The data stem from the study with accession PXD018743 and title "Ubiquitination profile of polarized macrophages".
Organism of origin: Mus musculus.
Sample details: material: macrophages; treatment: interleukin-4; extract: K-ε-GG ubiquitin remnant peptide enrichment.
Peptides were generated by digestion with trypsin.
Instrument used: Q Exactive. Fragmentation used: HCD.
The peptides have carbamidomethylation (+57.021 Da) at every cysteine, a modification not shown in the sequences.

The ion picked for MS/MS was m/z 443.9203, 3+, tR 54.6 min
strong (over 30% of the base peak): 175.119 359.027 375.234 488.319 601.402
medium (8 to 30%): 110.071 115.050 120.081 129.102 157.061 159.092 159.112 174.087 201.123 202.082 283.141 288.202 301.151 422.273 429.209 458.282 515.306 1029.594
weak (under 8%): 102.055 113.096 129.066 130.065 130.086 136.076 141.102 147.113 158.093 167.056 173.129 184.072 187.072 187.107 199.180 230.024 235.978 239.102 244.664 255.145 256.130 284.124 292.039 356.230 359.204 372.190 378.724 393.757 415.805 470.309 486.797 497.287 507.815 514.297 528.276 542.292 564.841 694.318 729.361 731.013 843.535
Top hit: NSVGEK(gg)ILSLR
Posterior probability: 99%
Modifications: a diglycine remnant of ubiquitin on K6
Chemical formula: C56H100N18O19
Bonds covered: 9 of 10
Protein match: RISC-loading complex subunit TARBP2 (Tarbp2, P97473)
Precursor neutral mass: 1328.739 Da
Order not fixed by the main ion series: N1-S2
Ion assignments: 488.32 -> y4 | 375.23 -> y3 | 601.40 -> y5 | 175.12 -> y1 | 174.09 -> a2 | 202.08 -> b2 | 429.21 -> int GEK(gg) | 288.20 -> y2 | 159.11 -> int SV-CO | 515.31 -> y8^2 | 422.27 -> y6^2 | 283.14 -> b3-H2O | 1029.59 -> y8 | 301.15 -> b3 | 201.12 -> int LS | 173.13 -> int LS-CO | 486.80 -> y7^2 | 356.23 -> int K(gg)I | 542.29 -> int GEK(gg)I | 372.19 -> int EK(gg) | 187.11 -> int SV | 158.09 -> y1-NH3 | 102.06 -> imm. E | 528.28 -> int VGEK(gg) | 843.54 -> y6 | 284.12 -> b3-NH3 | 244.66 -> y4^2 | 470.31 -> y4-H2O | 187.07 -> int GE | 184.07 -> b2-H2O | 564.84 -> y9^2